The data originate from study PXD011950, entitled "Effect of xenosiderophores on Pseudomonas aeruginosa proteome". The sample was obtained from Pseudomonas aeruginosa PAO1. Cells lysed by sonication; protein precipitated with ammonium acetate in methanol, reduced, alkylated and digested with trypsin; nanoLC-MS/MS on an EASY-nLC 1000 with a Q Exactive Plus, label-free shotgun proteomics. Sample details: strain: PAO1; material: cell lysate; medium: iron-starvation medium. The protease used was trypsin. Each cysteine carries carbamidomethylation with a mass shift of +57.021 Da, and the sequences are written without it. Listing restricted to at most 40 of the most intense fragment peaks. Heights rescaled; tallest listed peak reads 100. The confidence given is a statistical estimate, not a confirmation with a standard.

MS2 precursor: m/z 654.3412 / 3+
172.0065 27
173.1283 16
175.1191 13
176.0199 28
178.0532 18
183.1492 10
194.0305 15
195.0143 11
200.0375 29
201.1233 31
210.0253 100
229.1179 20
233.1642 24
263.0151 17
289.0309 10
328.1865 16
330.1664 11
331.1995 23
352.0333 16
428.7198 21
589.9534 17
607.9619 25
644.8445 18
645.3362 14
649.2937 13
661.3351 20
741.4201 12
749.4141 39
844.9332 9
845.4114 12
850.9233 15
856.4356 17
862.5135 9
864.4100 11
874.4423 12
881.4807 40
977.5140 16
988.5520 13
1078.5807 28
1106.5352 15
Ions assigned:
  175.12 y(1)
  233.16 a(2)
  428.72 y(8)²⁺
  845.41 b(16)²⁺
  850.92 y(16)²⁺
  856.44 y(8)
  988.55 y(10)-CH4SO
Sequence: FLPLDGEHPVPM(+15.99)ATPAPR
ID confidence: toss-up
Measured neutral mass: 1960.002 Da